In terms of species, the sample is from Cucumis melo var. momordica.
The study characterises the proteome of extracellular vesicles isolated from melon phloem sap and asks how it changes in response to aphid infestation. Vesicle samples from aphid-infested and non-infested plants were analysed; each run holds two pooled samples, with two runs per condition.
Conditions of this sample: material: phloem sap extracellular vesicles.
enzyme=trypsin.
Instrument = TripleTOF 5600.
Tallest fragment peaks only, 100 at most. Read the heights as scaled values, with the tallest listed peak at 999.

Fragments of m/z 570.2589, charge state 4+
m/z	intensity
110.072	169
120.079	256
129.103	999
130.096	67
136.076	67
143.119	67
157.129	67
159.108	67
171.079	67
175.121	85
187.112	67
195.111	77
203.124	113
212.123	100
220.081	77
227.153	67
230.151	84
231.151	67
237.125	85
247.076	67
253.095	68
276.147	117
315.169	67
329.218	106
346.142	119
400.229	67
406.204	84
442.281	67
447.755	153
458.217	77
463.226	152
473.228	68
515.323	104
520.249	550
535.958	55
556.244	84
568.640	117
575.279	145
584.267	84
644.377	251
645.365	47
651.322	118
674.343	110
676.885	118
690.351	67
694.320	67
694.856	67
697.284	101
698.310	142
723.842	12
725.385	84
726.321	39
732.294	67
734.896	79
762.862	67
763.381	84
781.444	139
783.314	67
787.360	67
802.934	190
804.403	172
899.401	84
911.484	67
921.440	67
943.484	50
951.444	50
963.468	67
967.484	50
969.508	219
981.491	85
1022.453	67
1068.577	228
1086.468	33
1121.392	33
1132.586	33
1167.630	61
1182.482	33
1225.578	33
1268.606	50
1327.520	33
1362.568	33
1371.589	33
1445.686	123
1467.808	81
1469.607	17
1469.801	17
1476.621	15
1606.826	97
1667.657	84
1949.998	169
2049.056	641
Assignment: QFTSSSSM(ox)KGSC(cam)GIGGGIGGGSSR
Estimated confidence: highly likely
Mods: oxidation on M8 and carbamidomethylation on C12 | Molecular formula: C89H148N30O36S2 | Theoretical neutral mass: 2277.0114 Da | Bond coverage: 7 of 23 | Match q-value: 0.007 | Observed mass: 2277.006 Da | Order not fixed by the main ion series: Q1-T3, S4-I14, G17-I18, G21-S23
What each peak is: 120.079 -> Imm-F, 175.121 -> y1, 406.204 -> y4, 463.226 -> y5, 520.249 -> y6, 690.351 -> y8, 787.360 -> y10-NH3, 804.403 -> y10, 899.401 -> b19-H2O²⁺, 951.444 -> y21²⁺